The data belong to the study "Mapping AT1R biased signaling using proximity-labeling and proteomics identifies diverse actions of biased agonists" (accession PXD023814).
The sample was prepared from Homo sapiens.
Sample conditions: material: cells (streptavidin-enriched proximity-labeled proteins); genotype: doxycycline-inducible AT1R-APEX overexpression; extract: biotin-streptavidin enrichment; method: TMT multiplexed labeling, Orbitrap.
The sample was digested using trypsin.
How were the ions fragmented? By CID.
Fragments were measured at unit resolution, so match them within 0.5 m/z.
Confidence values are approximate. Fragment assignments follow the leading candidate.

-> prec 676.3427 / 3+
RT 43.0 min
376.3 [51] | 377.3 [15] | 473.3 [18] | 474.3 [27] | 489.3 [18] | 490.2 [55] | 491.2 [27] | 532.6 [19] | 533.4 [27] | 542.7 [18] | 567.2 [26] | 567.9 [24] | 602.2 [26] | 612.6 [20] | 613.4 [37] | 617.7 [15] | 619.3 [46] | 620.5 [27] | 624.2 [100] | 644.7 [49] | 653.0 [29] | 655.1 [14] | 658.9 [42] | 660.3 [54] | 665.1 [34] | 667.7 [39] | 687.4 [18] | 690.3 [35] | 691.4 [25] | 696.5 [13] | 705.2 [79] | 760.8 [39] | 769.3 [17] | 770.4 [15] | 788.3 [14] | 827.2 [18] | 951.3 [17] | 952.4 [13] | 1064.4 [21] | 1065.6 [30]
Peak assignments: y1 = 376.3; y1 isotope = 377.3; y6-H2O²⁺ or y2-NH3 = 473.3; y2 = 490.2; b7²⁺ = 532.6; y3-NH3 = 602.2; b8²⁺ = 612.6; y3 = 619.3; b9-H2O²⁺ = 660.3; y4 = 690.3; b10²⁺ = 705.2; b11²⁺ = 769.3; b5 = 788.3; b6 = 951.3; b7 = 1064.4
Suggested sequence: (+229.16)-NDEAEYIC(+57.02)IAENK(+229.16)
Match confidence: firm, 99%
Calculated monoisotopic mass: 2026.0083 Da
Explained intensity: 40%
From protein: Neural cell adhesion molecule 1 (NCAM1, P13591)
Location: 280-292
Taxon: Homo sapiens
Measured neutral mass: 2026.006 Da
Order not fixed by the main ion series: N1-E5